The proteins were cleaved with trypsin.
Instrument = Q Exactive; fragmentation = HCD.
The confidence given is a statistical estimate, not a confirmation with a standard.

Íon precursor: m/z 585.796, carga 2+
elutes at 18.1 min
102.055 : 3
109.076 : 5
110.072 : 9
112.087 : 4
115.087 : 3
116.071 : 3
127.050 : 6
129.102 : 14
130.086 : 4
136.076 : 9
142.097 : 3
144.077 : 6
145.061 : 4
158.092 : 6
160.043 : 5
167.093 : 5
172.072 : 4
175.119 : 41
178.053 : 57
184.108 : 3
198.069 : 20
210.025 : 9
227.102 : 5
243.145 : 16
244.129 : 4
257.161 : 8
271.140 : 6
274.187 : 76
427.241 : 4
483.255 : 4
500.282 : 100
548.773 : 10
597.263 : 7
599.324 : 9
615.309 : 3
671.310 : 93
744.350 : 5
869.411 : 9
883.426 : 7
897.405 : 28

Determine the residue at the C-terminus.
Arginine (R).

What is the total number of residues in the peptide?
Residue count: 9.

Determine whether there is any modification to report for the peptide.
Yes, the peptide bears carbamidomethylation on the N-terminus.

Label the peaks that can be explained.
- 175.119: y1
- 274.187: y2
- 500.282: y4
- 615.309: y5
- 744.350: y6
- 172.072: b1
- 271.140: b2
- 427.241: b3
- 671.310: b5
- 897.405: b7
- 158.092: y1-NH3
- 257.161: y2-NH3
- 483.255: y4-NH3
- 883.426: y7-NH3
- 144.077: a1
- 243.145: a2
- 869.411: a7
- 227.102: int PE
- 102.055: imm. E
- 112.087: imm. R-NH3

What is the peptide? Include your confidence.
[Carbamidomethyl]-NVREDPEVR
Match probability: 90%
Other possibilities: none found

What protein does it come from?
VWFD domain-containing protein (A0A1I8H5S9), residues 1025 to 1033 (other genes whose proteins hold it: 3).

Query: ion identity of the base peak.
mz=500.282; ion=y4; description=the last 4 residues (PEVR), charge 1+

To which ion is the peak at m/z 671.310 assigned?
Ion: b5. m/z: 671.310. Corresponds to the first 5 residues (NVRED), charge 1+.